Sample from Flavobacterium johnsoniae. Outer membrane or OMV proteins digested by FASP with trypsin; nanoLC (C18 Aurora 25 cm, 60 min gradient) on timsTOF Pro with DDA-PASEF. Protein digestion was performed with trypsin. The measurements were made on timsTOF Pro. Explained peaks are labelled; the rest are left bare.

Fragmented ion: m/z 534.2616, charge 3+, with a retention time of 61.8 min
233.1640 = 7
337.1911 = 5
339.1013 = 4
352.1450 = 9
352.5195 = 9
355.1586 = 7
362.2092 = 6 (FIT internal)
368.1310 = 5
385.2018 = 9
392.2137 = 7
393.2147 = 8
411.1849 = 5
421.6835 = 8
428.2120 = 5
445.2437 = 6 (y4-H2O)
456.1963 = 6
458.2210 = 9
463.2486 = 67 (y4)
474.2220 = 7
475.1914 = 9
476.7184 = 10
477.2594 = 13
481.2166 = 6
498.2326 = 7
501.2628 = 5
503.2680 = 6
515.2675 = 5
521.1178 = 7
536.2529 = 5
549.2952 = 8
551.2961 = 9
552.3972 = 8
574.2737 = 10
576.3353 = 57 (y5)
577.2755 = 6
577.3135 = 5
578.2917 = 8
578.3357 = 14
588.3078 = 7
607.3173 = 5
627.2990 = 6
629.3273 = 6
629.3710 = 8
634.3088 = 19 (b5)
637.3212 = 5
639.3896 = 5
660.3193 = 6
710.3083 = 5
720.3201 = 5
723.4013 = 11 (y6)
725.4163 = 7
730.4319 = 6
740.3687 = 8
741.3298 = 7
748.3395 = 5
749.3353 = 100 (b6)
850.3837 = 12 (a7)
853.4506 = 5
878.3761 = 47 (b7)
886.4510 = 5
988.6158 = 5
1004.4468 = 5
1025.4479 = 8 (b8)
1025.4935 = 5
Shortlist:
  RSFWGDEFITNTK: firm, 99%
Modified residues: none | Molecular formula: C73H105N19O22 | Calculated monoisotopic mass: 1599.7682 Da | Mass error: -3.2 ppm | Matched intensity: 48% | Organism: Flavobacterium johnsoniae | Precursor neutral mass: 1599.763 Da